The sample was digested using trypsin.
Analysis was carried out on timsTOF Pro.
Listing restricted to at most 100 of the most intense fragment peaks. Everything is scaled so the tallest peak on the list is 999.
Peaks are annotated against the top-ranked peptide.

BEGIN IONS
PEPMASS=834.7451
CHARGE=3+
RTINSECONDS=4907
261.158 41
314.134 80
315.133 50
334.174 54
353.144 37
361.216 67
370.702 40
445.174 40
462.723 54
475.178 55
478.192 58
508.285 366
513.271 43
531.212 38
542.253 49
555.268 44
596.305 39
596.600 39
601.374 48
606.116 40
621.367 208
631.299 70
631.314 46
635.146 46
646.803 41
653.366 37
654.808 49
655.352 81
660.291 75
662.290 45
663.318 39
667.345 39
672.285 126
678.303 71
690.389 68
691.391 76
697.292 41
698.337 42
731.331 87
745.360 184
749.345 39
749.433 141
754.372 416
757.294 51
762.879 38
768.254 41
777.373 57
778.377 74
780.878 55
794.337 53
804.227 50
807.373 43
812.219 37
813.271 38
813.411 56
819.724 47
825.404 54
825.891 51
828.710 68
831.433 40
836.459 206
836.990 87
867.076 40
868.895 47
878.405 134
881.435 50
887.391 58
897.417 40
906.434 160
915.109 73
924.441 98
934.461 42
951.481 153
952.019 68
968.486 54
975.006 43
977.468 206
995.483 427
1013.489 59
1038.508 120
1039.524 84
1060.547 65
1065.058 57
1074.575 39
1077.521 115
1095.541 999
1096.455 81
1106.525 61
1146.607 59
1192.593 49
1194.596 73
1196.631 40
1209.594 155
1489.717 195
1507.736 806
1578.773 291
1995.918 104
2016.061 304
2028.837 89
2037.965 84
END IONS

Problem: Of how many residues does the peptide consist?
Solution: 23 amino acid residues.

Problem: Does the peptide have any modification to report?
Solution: Modifications to report: none.

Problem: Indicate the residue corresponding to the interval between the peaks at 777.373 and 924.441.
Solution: A gap of 147.068 fits phenylalanine (F), residue mass 147.068.

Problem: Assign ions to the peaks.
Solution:
361.216 y3
508.285 y4
621.367 y5
749.433 y6
836.459 y7
951.481 y8
1038.508 y9
1095.541 y10
1194.596 y11
1507.736 y14
754.372 y14^2
1578.773 y15
334.174 b3
777.373 b7
924.441 b8
995.483 b9
934.461 y8-17
1077.521 y10-18
646.803 y12-17^2
1489.717 y14-18
745.360 y14-18^2
780.878 y15-18^2
2037.965 y19-18
631.314 b6-18
906.434 b8-18
977.468 b9-18
261.158 internal IF
314.134 internal PTD
478.192 internal SDQF

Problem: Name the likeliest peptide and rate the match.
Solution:
* FVSISDQFAPTDVGSDSQIFVSR	0.99

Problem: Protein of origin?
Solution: Rab GDP dissociation inhibitor (LOC113067954, A0A6P6MJN0, Carassius auratus), residues 380 to 402.